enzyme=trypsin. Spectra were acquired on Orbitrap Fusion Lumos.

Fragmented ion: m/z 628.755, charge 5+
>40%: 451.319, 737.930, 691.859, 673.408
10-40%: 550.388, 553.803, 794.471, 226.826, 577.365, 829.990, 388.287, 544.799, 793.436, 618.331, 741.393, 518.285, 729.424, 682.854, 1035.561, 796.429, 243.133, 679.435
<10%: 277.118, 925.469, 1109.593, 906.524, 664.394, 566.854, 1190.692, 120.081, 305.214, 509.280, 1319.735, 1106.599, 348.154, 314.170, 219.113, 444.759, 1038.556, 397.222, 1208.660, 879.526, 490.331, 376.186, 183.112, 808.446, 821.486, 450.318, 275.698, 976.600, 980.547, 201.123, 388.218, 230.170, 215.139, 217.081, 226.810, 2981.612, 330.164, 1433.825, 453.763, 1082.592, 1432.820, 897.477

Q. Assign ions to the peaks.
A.
451.319,y1
550.388,y2
275.698,y2^2
679.435,y3
976.600,y6
566.854,y7^2
673.408,y9^2
737.930,y10^2
794.471,y11^2
829.990,y12^2
879.526,y13^2
577.365,b3
664.394,b4
793.436,b5
397.222,b5^2
906.524,b6
453.763,b6^2
1035.561,b7
518.285,b7^2
1106.599,b8
553.803,b8^2
691.859,b10^2
741.393,b11^2
729.424,y10-17^2
388.218,b5-18^2
444.759,b6-18^2
509.280,b7-18^2
544.799,b8-18^2
618.331,b9-18^2
682.854,b10-18^2
183.112,int(TV-18)
201.123,int(TV)
215.139,int(EL-28)
217.081,int(SE)
219.113,int(AF)
243.133,int(EL)
277.118,int(FE)
314.170,int(LEA)
330.164,int(SEL)
348.154,int(EAF)
376.186,int(FEV)
490.331,int(GK(tmtpro))
120.081,immonium F
305.214,whole tag

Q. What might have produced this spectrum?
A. SGK(tmtpro)SELEAFEVALENVRPTVEVK(tmtpro) - 99%